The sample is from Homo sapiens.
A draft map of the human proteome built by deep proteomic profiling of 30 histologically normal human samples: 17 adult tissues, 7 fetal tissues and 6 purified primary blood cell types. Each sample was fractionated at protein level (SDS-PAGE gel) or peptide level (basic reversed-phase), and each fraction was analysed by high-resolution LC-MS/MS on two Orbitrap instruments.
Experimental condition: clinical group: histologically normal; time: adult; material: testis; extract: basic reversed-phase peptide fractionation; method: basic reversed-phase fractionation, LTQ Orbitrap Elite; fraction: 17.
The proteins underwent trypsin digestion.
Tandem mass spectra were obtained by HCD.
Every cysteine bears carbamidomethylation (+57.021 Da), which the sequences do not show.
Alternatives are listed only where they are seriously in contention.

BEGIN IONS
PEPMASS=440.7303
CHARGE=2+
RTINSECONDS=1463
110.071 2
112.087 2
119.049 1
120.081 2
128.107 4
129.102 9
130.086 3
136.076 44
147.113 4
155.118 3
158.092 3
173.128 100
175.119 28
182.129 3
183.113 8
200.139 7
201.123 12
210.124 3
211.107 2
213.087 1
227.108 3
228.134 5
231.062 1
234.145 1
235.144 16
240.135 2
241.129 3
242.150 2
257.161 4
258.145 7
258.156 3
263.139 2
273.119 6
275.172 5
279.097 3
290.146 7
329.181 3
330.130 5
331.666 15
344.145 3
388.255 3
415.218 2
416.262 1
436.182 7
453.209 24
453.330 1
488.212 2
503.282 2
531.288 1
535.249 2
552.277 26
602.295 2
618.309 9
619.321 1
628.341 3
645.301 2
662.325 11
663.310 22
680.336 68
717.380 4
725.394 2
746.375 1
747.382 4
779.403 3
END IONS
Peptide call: TVQVYDR
Reliability: 99%
Modifications: none
Elemental formula: C38H61N11O13
Calculated mass: 879.4450 Da
Error: +1.2 ppm
Matched intensity: 78%
Bonds covered: 6 of 6
Labelled peaks: 112.09 immonium R-NH3, 136.08 immonium Y, 158.09 y1-NH3, 173.13 a2, 175.12 y1, 183.11 b2-H2O, 200.14 VQ-CO internal, 201.12 b2, 228.13 VQ internal, 235.14 VY-CO internal, 263.14 VY internal, 273.12 y2-NH3, 279.10 YD internal, 290.15 y2, 329.18 b3, 331.67 y5-H2O^2, 436.18 y3-NH3, 453.21 y3, 535.25 y4-NH3, 552.28 y4, 662.33 y5-H2O, 663.31 y5-NH3, 680.34 y5, 779.40 y6